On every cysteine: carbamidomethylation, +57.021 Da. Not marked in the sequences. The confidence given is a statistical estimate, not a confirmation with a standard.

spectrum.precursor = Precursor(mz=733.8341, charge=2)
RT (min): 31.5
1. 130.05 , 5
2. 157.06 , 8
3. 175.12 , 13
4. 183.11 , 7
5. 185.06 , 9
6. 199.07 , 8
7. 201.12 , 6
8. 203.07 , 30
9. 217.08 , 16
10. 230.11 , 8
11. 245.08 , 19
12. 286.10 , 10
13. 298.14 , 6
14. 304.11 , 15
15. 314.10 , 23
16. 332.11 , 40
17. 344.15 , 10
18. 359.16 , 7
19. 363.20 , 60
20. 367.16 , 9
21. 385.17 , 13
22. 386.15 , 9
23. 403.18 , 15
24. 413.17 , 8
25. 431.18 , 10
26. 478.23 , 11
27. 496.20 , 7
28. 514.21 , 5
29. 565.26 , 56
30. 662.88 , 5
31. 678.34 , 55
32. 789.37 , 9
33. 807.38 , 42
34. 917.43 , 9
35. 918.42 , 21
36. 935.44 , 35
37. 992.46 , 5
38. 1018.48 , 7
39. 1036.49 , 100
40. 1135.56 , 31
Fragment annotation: 175.12 (y1 +R) | 363.20 (y3 +ST) | 478.23 (y4 +D) | 565.26 (y5 +S) | 678.34 (y6 +I) | 807.38 (y7 +E) | 935.44 (y8 +Q) | 1036.49 (y9 +T) | 1135.56 (y10 +V) | 203.07 (b2 +SN(+0.98)) | 332.11 (b3 +E) | 431.18 (b4 +V) | 789.37 (y7-H2O) | 917.43 (y8-H2O) | 918.42 (y8-NH3) | 1018.48 (y9-H2O) | 185.06 (b2-H2O) | 314.10 (b3-H2O) | 413.17 (b4-H2O) | 514.21 (b5-H2O) | 304.11 (a3) | 403.18 (a4) | 183.11 (internal-VT-H2O) | 201.12 (internal-VT) | 217.08 (internal-N(+0.98)E-CO) | 230.11 (internal-TQ) | 245.08 (internal-N(+0.98)E) | 344.15 (internal-N(+0.98)EV) | 359.16 (internal-TQE)
Possible peptides: {"SN(+0.98)EVTQEISDSTR": "almost certain"}
Mods: deamidation on N2; Elemental formula: C57H95N17O28; Mass error: +0.3 ppm; Cleavages seen: 10 of 12; Protein's organism: Homo sapiens

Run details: Organism(s): Homo sapiens. Proteins were digested with trypsin. Precursor fragmentation: HCD.